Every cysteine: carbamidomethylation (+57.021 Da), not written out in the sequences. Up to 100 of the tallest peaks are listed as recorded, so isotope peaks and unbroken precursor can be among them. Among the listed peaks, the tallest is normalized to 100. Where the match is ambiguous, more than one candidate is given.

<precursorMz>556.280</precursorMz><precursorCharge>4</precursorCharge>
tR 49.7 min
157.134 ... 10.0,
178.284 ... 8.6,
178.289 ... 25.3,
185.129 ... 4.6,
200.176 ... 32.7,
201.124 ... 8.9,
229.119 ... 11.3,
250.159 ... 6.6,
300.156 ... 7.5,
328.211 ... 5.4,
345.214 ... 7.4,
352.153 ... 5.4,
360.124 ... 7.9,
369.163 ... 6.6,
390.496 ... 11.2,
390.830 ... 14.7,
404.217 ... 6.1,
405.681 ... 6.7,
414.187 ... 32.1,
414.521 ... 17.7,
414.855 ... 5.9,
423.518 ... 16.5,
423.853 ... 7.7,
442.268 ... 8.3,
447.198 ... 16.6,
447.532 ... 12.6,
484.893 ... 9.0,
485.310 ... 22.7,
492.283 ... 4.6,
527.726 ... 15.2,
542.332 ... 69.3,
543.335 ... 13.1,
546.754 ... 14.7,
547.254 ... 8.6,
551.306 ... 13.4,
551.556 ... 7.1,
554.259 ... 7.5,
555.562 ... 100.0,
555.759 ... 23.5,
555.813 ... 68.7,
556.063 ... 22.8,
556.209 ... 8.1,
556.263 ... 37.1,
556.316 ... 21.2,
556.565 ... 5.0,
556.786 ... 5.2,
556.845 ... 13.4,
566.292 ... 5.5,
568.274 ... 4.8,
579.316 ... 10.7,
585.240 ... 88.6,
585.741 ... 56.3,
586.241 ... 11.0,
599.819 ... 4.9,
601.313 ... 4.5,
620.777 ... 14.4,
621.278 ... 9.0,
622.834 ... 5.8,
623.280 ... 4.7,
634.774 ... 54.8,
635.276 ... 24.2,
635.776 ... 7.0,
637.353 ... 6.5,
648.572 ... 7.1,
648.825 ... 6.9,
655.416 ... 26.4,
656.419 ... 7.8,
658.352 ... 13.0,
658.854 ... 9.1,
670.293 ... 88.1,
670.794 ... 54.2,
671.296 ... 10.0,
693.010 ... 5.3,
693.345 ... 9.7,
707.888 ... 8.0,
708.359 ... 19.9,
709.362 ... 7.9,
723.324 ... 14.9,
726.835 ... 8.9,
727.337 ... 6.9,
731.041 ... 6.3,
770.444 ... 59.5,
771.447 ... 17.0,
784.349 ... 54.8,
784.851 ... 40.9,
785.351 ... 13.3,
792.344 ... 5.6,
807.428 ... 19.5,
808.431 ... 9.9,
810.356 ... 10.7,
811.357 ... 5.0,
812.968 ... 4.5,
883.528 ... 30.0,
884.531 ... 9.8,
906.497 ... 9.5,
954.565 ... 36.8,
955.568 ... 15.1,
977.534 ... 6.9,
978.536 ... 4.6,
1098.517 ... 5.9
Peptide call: HYDHAVSPM[+15.9949]DVALDIGPGLAK, 99%
Modified residues: oxidation on M9 | Elemental formula: C98H152N26O31S | Calculated mass: 2221.0838 Da | Share of listed intensity explained: 60% | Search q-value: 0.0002 | From protein: Threonine--tRNA ligase (thrS, Q8XE27) | Taxon: Escherichia coli | Neutral mass: 2221.091 Da | Order not shown by the fragments: H1-V6, P17-K21
Assignments: 157.134 is internal-AL-CO; 185.129 is internal-AL; 201.124 is y2-NH3; 229.119 is internal-LD; 300.156 is internal-ALD; 328.211 is y7²⁺; 352.153 is b9³⁺; 360.124 is internal-PM[+15.9949]D; 390.496 is b10³⁺; 390.830 is b10³⁺ iso1; 405.681 is b7²⁺; 423.518 is b11³⁺; 423.853 is b11³⁺ iso1; 442.268 is y9²⁺; 447.198 is b12³⁺; 447.532 is b12³⁺ iso1; 484.893 is b13³⁺; 485.310 is y5; 527.726 is b9²⁺; 542.332 is y6; 543.335 is y6 iso1; 585.240 is b10²⁺; 585.741 is b10²⁺ iso1; 586.241 is b10²⁺ iso2; 634.774 is b11²⁺; 635.276 is b11²⁺ iso1; 635.776 is b11²⁺ iso2; 655.416 is y7; 656.419 is y7 iso1; 658.352 is y13²⁺; 658.854 is y13²⁺ iso1; 670.293 is b12²⁺; 670.794 is b12²⁺ iso1; 671.296 is b12²⁺ iso2; 723.324 is b6; 726.835 is b13²⁺; 727.337 is b13²⁺ iso1; 770.444 is y8; 771.447 is y8 iso1; 784.349 is b14²⁺; 784.851 is b14²⁺ iso1; 785.351 is b14²⁺ iso2; 792.344 is b7-H2O; 810.356 is b7; 811.357 is b7 iso1; 883.528 is y9; 884.531 is y9 iso1; 954.565 is y10; 955.568 is y10 iso1

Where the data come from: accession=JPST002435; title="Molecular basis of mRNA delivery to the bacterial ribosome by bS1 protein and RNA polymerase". Organism(s): Escherichia coli. The protease here was trypsin. Fragment spectra were generated by HCD and measured on Orbitrap Fusion Lumos.